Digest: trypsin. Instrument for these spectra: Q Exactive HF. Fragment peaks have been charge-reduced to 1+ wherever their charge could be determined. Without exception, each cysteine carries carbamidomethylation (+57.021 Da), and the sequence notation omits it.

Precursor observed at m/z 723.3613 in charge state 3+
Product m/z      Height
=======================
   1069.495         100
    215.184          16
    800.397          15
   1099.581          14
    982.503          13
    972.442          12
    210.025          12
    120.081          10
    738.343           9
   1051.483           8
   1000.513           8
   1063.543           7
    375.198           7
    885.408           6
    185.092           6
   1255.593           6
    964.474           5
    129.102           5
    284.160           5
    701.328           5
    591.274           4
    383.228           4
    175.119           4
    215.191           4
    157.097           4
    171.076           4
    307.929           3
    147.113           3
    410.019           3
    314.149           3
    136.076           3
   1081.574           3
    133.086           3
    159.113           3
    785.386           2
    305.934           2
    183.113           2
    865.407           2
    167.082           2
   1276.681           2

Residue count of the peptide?
Length: 19 residues.

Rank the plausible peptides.
KPVTDCVISVPSFFTDAER
P(correct): 99%
Lower-ranked matches: none found

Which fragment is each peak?
imm(F) at 120.081, internal PS-CO at 157.097, internal PS-H2O at 167.082, y1 at 175.119, internal PS at 185.092, internal SVP at 284.160, y3 at 375.198, y5 at 591.274, b6 at 701.328, y6 at 738.343, b7 at 800.397, y7 at 885.408, y8 at 972.442, b9-H2O at 982.503, b9 at 1000.513, y9-H2O at 1051.483, y9 at 1069.495, b10-H2O at 1081.574, b10 at 1099.581, y11 at 1255.593

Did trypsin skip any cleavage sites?
No missed cleavages.

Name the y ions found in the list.
y1, y3, y5, y6, y7, y8, y9 and y11.